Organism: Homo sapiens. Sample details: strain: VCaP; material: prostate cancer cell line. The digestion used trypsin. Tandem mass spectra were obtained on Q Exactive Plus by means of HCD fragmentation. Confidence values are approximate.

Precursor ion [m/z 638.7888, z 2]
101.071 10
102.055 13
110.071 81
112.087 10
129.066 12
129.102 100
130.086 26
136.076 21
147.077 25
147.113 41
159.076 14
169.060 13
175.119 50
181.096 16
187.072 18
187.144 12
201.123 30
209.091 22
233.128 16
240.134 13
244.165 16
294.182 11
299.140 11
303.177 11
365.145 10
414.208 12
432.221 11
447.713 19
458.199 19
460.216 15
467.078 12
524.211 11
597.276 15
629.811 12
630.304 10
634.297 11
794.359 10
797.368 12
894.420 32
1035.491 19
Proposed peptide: (-17.03)-QPSSPYEDKDK, high, 99%
Mods: cyclisation to pyroglutamate on the N-terminus | Elemental formula: C55H81N13O22 | Monoisotopic mass: 1275.5619 Da | Precursor error: +0.9 ppm | Intensity explained: 41% | Bond coverage: 5 of 10 | Protein match: Serine/arginine repetitive matrix protein 2 (SRRM2, Q9UQ35) | Protein's organism: Homo sapiens | Measured neutral mass: 1275.563 Da
Fragment ions:
m/z 129.102: y1-H2O
m/z 147.113: y1
m/z 894.420: y7
m/z 130.086: y1-NH3
m/z 209.091: b2
m/z 136.076: Y immonium
m/z 447.713: y7++
m/z 181.096: a2
m/z 102.055: E immonium
m/z 797.368: y6
m/z 634.297: y5
m/z 101.071: Q immonium
m/z 365.145: b4-H2O